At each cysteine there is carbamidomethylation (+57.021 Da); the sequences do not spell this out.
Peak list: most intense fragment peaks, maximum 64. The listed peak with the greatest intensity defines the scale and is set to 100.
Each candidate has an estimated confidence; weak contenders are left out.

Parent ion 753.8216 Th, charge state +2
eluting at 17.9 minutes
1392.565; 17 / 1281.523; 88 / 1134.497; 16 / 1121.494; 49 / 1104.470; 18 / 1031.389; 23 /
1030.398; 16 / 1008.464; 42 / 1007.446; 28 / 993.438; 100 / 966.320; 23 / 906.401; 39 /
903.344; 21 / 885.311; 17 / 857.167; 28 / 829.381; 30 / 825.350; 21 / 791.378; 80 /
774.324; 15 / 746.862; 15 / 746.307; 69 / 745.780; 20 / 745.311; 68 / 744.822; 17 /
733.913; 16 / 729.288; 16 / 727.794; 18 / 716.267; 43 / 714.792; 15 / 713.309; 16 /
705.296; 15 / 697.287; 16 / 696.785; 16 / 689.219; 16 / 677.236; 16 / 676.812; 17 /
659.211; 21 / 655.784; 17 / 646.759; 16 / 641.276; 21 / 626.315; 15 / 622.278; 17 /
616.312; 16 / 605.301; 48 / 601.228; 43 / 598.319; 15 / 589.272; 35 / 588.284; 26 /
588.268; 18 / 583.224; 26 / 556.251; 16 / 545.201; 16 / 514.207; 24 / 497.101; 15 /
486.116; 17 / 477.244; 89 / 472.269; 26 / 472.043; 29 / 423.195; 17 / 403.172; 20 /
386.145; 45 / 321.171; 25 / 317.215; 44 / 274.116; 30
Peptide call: PQCQSDWQCLGK
Confidence in the match: 99%
Not ruled out: none found
Elemental formula: C62H95N19O21S2
Calculated monoisotopic mass: 1505.6391 Da
Precursor mass error: -7.0 ppm
Intensity explained: 51%
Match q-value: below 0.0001
Neutral mass: 1505.629 Da
What each peak is:
993.438  y8
477.244  y4
1281.523  y10
791.378  y6
745.311  parent-NH3++
1121.494  y9
605.301  y5
386.145  b3
317.215  y3
716.267  b6
601.228  b5
906.401  y7
583.224  b5-H2O
514.207  b4
588.268  y5-NH3
1104.470  y9-NH3
1392.565  y11-NH3
744.822  parent-H2O++
885.311  b7-NH3
697.287  y11-NH3++ isotope
696.785  y11-NH3++
1030.398  b8
705.296  y11++

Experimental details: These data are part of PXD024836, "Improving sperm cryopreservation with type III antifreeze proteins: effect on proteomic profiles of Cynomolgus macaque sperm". Recorded for this sample: organism: Macaca fascicularis; material: sperm. Enzyme used for proteolysis: trypsin. The mass spectrometer used for acquisition was timsTOF Pro.